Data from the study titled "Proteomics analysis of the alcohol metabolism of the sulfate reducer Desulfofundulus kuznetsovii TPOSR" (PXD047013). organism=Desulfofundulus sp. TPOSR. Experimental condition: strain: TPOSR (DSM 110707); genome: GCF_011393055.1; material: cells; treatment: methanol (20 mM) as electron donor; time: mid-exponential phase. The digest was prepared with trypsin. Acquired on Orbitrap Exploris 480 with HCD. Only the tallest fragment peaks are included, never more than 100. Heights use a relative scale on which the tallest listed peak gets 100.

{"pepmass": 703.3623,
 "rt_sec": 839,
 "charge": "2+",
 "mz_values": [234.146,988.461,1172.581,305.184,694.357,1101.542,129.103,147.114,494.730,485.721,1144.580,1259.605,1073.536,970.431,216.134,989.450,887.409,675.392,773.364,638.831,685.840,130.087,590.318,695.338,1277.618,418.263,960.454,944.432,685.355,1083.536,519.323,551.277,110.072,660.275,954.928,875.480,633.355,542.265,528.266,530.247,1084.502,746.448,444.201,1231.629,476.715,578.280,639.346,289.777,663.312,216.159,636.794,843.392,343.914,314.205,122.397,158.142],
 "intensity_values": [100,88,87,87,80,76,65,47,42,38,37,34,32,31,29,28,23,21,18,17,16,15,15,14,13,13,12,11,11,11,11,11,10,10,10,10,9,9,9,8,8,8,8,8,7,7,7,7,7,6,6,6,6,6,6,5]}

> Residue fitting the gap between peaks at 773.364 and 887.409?
The gap equals 114.045 and corresponds to asparagine (N), which has a residue mass of 114.043.

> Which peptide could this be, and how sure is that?
1. EMNREINTIASK	99%

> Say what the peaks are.
y2 = 234.146, b8 = 988.461, b10 = 1172.581, y3 = 305.184, precursor-H2O^2 = 694.357, b9 = 1101.542, y1-H2O = 129.103, y1 = 147.114, b8^2 = 494.730, b8-H2O^2 = 485.721, a10 = 1144.580, b11 = 1259.605, b8-H2O = 970.431, y2-H2O = 216.134, b7 = 887.409, b6 = 773.364, y11^2 = 638.831, y1-NH3 = 130.087, y4 = 418.263, b9-H2O = 1083.536, y5 = 519.323, b9^2 = 551.277, b5 = 660.275, y8 = 875.480, y6 = 633.355, b9-H2O^2 = 542.265, b9-NH3 = 1084.502, y7 = 746.448, b7^2 = 444.201, b10-NH3^2 = 578.280